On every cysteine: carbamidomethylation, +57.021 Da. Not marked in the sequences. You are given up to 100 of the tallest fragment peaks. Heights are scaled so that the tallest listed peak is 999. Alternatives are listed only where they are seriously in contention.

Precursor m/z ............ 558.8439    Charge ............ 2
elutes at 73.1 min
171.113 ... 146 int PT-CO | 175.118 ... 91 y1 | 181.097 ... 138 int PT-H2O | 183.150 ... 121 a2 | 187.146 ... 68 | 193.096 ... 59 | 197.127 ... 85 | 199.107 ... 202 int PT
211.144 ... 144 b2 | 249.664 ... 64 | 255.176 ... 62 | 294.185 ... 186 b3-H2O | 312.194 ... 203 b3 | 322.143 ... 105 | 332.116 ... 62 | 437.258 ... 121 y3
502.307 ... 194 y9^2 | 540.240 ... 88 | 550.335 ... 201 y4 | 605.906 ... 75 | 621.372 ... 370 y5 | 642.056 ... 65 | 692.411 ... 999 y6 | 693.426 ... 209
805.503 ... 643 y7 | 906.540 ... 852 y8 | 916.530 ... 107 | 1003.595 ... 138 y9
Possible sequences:
* LPTIAALVYR | very high
Modified residues: none
Error: +2.7 ppm
Bonds covered: 8 of 9
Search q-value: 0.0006
Precursor neutral mass: 1115.673 Da

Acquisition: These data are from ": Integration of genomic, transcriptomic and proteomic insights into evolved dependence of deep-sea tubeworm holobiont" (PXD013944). Recorded for this sample: organism: Paraescarpia echinospica with endosymbiont; material: trophosome; setting: deep-sea cold seep. The digest was prepared with trypsin. The data come from LTQ Orbitrap.